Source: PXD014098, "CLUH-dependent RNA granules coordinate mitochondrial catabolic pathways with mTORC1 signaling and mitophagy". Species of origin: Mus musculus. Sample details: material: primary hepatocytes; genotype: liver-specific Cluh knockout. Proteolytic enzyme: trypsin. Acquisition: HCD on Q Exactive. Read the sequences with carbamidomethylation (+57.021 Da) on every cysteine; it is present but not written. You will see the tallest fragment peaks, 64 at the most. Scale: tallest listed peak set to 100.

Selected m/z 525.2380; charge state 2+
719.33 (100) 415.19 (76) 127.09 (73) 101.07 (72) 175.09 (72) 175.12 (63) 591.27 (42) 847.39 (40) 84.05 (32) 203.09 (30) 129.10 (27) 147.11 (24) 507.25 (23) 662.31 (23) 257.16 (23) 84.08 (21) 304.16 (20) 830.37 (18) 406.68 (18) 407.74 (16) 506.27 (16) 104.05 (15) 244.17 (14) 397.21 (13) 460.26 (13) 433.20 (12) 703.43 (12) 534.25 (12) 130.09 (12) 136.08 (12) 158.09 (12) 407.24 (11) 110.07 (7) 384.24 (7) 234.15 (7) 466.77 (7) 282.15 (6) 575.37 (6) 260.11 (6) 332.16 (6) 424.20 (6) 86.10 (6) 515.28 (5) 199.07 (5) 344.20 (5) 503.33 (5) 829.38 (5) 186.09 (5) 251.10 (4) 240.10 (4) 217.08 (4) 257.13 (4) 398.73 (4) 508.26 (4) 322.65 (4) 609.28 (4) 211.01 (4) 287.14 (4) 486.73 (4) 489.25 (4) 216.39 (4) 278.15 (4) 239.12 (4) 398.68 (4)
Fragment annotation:
175.12  y1 +R
304.16  y2 +E
433.20  y3 +Q[Deamidated]
534.25  y4 +T
591.27  y5 +G
662.31  y6 +A
719.33  y7 +G
847.39  y8 +Q
424.20  y8++
203.09  b2 +AM
158.09  y1-NH3
287.14  y2-NH3
415.19  y3-H2O
322.65  y6-H2O++
829.38  y8-H2O
830.37  y8-NH3
175.09  a2
186.09  internal QG
257.13  internal QGA
260.11  internal MQ
84.05  imm. E-H2O
101.07  imm. Q
104.05  imm. M
Putative IDs:
  AMQGAGTQ[Deamidated]ER (99%)
Modified residues: deamidation on Q8; Intensity explained: 60%; From protein: Annexin A7 (Anxa7, Q07076); Taxon: Mus musculus; Neutral mass: 1048.461 Da; Order not shown by the fragments: A1-M2